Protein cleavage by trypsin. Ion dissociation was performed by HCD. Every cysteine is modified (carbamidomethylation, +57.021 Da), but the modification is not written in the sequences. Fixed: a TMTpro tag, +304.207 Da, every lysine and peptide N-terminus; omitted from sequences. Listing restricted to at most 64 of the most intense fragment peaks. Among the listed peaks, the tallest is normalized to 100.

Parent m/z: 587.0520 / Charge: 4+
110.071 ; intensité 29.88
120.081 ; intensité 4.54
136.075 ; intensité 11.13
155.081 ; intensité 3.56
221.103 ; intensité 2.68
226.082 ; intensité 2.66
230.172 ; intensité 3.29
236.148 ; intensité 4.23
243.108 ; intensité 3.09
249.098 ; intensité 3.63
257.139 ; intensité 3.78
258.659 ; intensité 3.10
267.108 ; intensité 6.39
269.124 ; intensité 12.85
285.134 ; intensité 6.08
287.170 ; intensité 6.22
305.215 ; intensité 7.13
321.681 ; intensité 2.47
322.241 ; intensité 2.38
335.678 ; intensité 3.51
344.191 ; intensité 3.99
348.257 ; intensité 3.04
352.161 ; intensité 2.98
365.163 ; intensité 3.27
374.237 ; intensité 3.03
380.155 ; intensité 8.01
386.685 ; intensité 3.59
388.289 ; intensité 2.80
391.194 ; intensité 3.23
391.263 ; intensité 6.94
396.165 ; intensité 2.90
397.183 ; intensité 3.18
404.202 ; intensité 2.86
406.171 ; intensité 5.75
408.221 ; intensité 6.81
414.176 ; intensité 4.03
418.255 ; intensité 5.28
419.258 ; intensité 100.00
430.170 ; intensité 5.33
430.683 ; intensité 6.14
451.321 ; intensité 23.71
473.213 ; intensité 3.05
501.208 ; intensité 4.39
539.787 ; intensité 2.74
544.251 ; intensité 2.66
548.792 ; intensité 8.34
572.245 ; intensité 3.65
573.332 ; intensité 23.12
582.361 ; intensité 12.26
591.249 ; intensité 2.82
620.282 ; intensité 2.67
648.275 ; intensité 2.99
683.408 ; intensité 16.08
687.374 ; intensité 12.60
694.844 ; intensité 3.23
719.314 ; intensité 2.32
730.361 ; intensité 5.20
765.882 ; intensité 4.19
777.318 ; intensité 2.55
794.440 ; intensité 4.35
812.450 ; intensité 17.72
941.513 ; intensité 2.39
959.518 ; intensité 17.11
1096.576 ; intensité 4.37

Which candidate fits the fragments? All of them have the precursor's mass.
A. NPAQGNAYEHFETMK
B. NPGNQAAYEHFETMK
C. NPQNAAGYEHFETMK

Best fit: B

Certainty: 99%
Peak annotations: 110.071 (immonium H), 120.081 (immonium F), 136.075 (immonium Y), 155.081 (int PG), 243.108 (int NQ), 249.098 (int EH-H2O), 257.139 (int HF-CO), 267.108 (int EH), 269.124 (int PGN), 285.134 (int HF), 305.215 (cleaved tag), 391.263 (a1), 396.165 (int EHF-H2O), 397.183 (int PGNQ), 414.176 (int EHF), 419.258 (b1), 430.170 (int YEH), 451.321 (y1), 501.208 (int AYEH), 539.787 (y6-H2O++), 548.792 (y6++), 573.332 (b3), 582.361 (y2), 683.408 (y3), 687.374 (b4), 694.844 (y8++), 730.361 (y9++), 765.882 (y10++), 794.440 (y4-H2O), 812.450 (y4), 941.513 (y5-H2O), 959.518 (y5), 1096.576 (y6)